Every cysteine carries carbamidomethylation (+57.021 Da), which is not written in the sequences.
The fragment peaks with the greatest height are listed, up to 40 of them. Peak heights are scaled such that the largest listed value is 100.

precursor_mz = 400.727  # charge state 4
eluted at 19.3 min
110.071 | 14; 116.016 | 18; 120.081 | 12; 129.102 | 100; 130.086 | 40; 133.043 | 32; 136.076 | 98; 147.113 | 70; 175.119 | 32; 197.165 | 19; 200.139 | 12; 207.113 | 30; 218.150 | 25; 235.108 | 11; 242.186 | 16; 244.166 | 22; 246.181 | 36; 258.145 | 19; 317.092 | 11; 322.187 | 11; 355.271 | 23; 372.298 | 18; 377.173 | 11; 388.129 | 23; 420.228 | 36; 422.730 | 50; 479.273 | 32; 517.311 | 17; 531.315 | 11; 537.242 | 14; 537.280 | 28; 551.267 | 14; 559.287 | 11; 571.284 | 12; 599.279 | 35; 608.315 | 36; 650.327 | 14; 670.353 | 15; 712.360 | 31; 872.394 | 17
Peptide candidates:
- KLLQCLSRPEEVK (99%)
PTMs: only the fixed ones
Intensity explained: 39%
Bond coverage: 7 of 12
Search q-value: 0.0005
Fragment ions:
ion	m/z
y1-H2O	129.102
y1-NH3	130.086
immonium C(cam)	133.043
y1	147.113
b2	242.186
y2	246.181
b5++	322.187
b3	355.271
y7++	422.730
y8++	479.273
y9++	559.287

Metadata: Cleaved with trypsin. Instrument: Q Exactive.